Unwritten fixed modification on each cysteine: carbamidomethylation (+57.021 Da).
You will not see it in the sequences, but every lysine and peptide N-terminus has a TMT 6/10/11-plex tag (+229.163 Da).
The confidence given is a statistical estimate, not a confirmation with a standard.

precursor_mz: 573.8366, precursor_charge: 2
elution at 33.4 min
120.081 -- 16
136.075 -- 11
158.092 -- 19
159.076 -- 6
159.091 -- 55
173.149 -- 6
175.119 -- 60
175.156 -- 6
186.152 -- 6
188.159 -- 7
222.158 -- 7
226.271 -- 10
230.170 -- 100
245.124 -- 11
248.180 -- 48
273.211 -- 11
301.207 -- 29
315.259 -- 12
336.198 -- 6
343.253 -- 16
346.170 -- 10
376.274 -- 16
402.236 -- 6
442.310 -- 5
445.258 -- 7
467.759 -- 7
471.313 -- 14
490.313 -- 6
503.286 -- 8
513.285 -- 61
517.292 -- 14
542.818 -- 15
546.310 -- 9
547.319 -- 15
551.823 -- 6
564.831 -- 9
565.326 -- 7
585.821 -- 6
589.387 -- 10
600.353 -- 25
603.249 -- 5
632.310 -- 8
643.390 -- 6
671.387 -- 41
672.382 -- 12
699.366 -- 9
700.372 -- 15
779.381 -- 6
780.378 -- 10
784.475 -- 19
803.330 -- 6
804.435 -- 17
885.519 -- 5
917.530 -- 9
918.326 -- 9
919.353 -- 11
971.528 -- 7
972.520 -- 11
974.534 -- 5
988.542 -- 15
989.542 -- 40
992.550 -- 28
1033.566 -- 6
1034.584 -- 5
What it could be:
  LQEALTSR	99%
PTMs: only the fixed ones; Mass error: -1.8 ppm; Explained intensity: 36%; Cleavages seen: 7 of 7; From protein: Golgin subfamily B member 1 (GOLGB1, Q14789); Residues: 1180-1187; Neutral mass: 1145.659 Da; Stretches of unproven order: none
Peaks accounted for: {"175.12": "y1", "547.32": "y5", "343.25": "b1", "471.31": "b2", "600.35": "b3", "671.39": "b4", "784.48": "b5", "885.52": "b6", "158.09": "y1-17", "245.12": "y2-17", "346.17": "y3-17", "315.26": "a1", "564.83": "p-18(2+)", "565.33": "p-17(2+)", "230.17": "whole tag"}

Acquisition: Organism of origin: Homo sapiens. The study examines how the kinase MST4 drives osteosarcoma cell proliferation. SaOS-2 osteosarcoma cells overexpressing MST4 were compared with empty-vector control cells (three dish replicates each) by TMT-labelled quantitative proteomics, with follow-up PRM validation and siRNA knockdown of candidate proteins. The sample: strain: SaOS-2; material: osteosarcoma cells; tmt mix: MST4 overexpression and empty vector control, three replicates each. Digestion: trypsin. Acquisition: HCD on Orbitrap Fusion.